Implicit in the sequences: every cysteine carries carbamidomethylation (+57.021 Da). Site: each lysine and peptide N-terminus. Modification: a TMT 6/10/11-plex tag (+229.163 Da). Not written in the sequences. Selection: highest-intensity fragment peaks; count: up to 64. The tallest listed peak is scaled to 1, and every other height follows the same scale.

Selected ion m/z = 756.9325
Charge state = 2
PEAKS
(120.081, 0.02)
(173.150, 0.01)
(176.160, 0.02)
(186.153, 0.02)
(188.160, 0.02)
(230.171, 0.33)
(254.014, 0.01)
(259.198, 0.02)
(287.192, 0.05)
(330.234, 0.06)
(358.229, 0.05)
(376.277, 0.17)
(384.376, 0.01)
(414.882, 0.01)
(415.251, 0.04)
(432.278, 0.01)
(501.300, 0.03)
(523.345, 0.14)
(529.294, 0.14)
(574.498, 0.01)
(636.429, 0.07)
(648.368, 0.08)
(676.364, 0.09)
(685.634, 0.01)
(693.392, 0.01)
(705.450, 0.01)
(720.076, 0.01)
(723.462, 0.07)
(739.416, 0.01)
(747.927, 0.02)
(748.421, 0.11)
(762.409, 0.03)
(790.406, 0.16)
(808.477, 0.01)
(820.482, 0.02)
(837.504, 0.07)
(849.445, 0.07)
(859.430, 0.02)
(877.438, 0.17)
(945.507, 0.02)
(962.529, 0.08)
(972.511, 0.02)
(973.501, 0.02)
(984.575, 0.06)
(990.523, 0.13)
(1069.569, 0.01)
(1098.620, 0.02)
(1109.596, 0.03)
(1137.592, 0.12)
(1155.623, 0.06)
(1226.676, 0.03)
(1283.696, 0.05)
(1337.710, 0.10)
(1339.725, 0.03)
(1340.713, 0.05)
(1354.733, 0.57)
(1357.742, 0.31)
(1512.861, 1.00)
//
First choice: GAGNFNSLFK, probability 99%
Mods: only the fixed ones
Theoretical neutral mass: 1511.8502 Da
Precursor mass error: +0.2 ppm
Cleavages seen: 9 of 9
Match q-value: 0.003
Organism: Mus musculus
Specificity: one end was not made by the enzyme
Residues the ladder does not order: none
Fragment matches: 376.277 [y1 +K], 523.345 [y2 +F], 636.429 [y3 +L], 723.462 [y4 +S], 837.504 [y5 +N], 984.575 [y6 +F], 1098.620 [y7 +N], 1226.676 [y9 +AG], 287.192 [b1 +G], 358.229 [b2 +A], 415.251 [b3 +G], 529.294 [b4 +N], 676.364 [b5 +F], 790.406 [b6 +N], 877.438 [b7 +S], 990.523 [b8 +L], 1137.592 [b9 +F], 705.450 [y4-H2O], 820.482 [y5-NH3], 859.430 [b7-H2O], 972.511 [b8-H2O], 973.501 [b8-NH3], 259.198 [a1], 330.234 [a2], 501.300 [a4], 648.368 [a5], 762.409 [a6], 849.445 [a7], 962.529 [a8], 1109.596 [a9], 747.927 [prec-H2O++], 748.421 [prec-NH3++], 1512.861 [prec], 120.081 [imm(F)], 230.171 [intact tag]

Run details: Biological source: Mus musculus. Recorded for this sample: strain: C57BL/6J background; material: liver; tmt channels: wild type and ob/ob mouse livers. The digest was prepared with trypsin. Instrument = Orbitrap Fusion Lumos. Fragment m/z values are singly charged equivalents where a charge could be assigned, and as recorded otherwise.